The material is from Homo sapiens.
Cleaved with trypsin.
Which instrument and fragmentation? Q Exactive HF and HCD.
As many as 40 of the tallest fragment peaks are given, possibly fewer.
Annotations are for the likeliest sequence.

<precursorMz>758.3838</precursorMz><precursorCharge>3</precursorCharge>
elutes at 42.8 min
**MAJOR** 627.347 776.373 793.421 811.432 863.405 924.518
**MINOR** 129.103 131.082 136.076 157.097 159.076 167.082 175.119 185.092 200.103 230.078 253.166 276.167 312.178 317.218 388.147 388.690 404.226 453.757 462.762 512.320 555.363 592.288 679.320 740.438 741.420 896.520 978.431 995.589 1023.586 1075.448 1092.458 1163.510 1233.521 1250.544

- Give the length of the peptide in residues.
  21 residues.

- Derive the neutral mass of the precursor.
  It is 2272.130 Da, since (m/z − 1.00728) × 3 gives that value.

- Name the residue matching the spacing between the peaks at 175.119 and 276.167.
  Observed difference: 101.048. Matching residue: threonine (T). Residue mass: 101.048.

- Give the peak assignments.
  175.119 y1 +R
276.167 y2 +T
404.226 y3 +Q
592.288 y5 +GM
679.320 y6 +S
776.373 y7 +P
388.690 y7 2+
863.405 y8 +S
978.431 y9 +D
1163.510 y11 +AN
1250.544 y12 +S
512.320 b4
627.347 b5 +D
811.432 b7 +PS
924.518 b8 +L
462.762 b8 2+
1023.586 b9 +V
1075.448 y10-NH3
1233.521 y12-NH3
253.166 b2-NH3
793.421 b7-H2O
453.757 b8-H2O 2+
896.520 a8
995.589 a9
131.082 internal SA-CO
157.097 internal PS-CO
159.076 internal SA
167.082 internal PS-H2O
185.092 internal PS
230.078 internal ND
388.147 internal SAND

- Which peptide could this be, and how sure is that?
  1. LRELDPSLVSANDSPSGMQTR [0.99]

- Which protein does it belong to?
  Telomere-associated protein RIF1 (RIF1, Q5UIP0), residues 2148 to 2168.

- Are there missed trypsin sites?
  After R2; 1 in total.

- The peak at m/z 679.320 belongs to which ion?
  m/z 679.320 = y6; the last 6 residues (SGMQTR), charge 1+.